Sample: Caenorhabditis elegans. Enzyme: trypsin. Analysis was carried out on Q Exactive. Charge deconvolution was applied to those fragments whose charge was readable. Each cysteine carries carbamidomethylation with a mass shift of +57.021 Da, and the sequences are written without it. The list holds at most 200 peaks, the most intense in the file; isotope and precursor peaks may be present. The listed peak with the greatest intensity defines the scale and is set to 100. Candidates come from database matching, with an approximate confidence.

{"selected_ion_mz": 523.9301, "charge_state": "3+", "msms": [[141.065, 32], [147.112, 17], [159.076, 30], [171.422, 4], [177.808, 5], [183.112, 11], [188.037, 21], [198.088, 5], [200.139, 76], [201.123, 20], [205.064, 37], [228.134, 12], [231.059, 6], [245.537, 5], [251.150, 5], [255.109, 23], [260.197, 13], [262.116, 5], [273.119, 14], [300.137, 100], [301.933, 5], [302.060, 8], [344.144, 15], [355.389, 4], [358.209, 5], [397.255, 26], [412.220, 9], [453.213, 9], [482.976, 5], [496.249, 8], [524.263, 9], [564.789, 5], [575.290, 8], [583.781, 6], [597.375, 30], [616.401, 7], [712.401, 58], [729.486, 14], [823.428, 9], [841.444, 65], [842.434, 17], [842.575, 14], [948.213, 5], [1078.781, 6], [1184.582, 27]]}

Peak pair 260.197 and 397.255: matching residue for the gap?
The spacing comes out at 137.058. That corresponds to histidine (H), residue mass 137.059.

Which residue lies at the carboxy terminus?
Lysine, K.

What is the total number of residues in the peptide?
14 residues long.

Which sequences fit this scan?
  GTNIDDIEDSIHIK, 99%

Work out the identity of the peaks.
200.14	internal-NI-CO
841.44	y7
712.40	y6
141.07	b2-H2O
159.08	b2
597.38	y5
1184.58	y10
397.26	y3
255.11	b3-H2O
201.12	internal-SI
147.11	y1
344.14	internal-IDD
273.12	b3
260.20	y2
228.13	internal-NI
183.11	internal-SI-H2O
412.22	y7-H2O^2+
823.43	y7-H2O
453.21	internal-DSIH
583.78	y10-H2O^2+
231.06	internal-DD
251.15	internal-IH

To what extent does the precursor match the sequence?
The calculated m/z equals 523.9300; accordingly, the error equals +0.2 ppm.

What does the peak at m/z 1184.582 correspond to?
Assignment for m/z 1184.582: y10, i.e. the last 10 residues (DDIEDSIHIK), charge 1+.